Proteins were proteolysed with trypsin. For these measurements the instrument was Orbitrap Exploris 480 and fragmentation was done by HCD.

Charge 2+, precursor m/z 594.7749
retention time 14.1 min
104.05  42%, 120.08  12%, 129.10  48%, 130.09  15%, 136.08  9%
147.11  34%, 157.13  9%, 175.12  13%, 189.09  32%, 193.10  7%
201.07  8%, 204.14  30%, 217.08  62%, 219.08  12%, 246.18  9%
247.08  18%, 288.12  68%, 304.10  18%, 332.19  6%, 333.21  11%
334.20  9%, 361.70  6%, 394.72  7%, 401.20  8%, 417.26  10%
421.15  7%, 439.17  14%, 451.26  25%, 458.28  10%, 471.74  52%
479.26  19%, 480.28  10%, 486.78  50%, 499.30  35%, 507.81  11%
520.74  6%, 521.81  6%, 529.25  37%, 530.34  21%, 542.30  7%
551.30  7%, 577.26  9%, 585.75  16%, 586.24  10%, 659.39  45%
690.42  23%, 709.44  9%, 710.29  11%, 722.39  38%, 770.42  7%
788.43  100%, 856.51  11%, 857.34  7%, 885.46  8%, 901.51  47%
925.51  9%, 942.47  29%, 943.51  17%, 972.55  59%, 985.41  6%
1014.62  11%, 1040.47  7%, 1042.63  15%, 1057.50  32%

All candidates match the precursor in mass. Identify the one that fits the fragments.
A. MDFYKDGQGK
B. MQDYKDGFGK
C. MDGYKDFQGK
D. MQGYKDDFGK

C - MDGYKDFQGK. Matched b and y ion counts: 10 for A, 5 for B, 14 for C and 5 for D.

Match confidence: secure, 99%
Identified fragments:
mz,ion
104.05,immonium M
120.08,immonium F
129.10,y1-H2O
130.09,y1-NH3
136.08,immonium Y
147.11,y1
204.14,y2
219.08,a2
247.08,b2
304.10,b3
332.19,y3
361.70,y6 2+
471.74,y8 2+
479.26,y4
520.74,y9-NH3 2+
529.25,y9 2+
577.26,y5-NH3
710.29,b6
722.39,y6
942.47,y8
985.41,b8
1040.47,y9-NH3
1057.50,y9
Probably co-isolated: SEALEELNKR [z=2] - y1 175.12, b2 217.08, b3 288.12, b4 401.20, y3 417.26, y4 530.34, y5 659.39, y6 788.43, y7 901.51, y8 972.55